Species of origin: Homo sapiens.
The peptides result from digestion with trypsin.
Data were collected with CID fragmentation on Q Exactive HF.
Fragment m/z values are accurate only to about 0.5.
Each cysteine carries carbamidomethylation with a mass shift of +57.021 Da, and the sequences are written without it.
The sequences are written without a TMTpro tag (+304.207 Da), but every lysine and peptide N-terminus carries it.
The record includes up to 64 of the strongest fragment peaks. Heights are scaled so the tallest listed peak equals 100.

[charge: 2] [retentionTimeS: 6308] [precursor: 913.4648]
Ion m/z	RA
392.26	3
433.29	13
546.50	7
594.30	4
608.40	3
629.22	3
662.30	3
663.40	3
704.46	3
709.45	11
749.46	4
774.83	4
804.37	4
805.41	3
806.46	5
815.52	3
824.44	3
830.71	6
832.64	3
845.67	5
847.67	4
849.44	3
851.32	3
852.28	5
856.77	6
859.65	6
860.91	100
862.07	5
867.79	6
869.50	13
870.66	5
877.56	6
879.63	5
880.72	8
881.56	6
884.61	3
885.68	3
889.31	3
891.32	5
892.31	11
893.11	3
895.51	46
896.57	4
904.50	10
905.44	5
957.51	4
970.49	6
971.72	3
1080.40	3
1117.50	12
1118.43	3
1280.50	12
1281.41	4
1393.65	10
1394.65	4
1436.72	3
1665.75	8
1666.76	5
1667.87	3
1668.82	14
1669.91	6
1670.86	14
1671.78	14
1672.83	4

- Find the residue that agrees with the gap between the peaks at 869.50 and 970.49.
  Observed difference: 100.99. Matching residue: threonine (T). Residue mass: 101.05.

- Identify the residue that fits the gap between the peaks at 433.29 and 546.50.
  It works out to 113.21, which fits leucine or isoleucine (L/I) (residue mass 113.08).

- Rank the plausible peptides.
  QLYFTCTAFGASR
Assignment confidence: almost certain, 99%

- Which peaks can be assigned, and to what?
  433.29: b1 | 546.50: b2 | 608.40: y6 | 709.45: b3 or y7 | 851.32: y8-H2O | 869.50: y8 | 870.66: y8 M+1 | 904.50: prec-H2O 2+ | 957.51: b5 | 970.49: y9 | 1117.50: y10 or b6 | 1280.50: y11 | 1281.41: y11 M+1 | 1393.65: y12 | 1394.65: y12 M+1 | 1436.72: b9

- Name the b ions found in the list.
  b1, b2, b5 and b9.

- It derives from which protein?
  E3 ubiquitin-protein ligase HECTD1 (HECTD1, Q9ULT8), residues 2081 to 2093.

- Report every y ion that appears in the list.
  y6, y8, y9, y11 and y12.

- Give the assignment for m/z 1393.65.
  Peak m/z 1393.65 -> y12: the last 12 residues (LYFTCTAFGASR), charge 1+.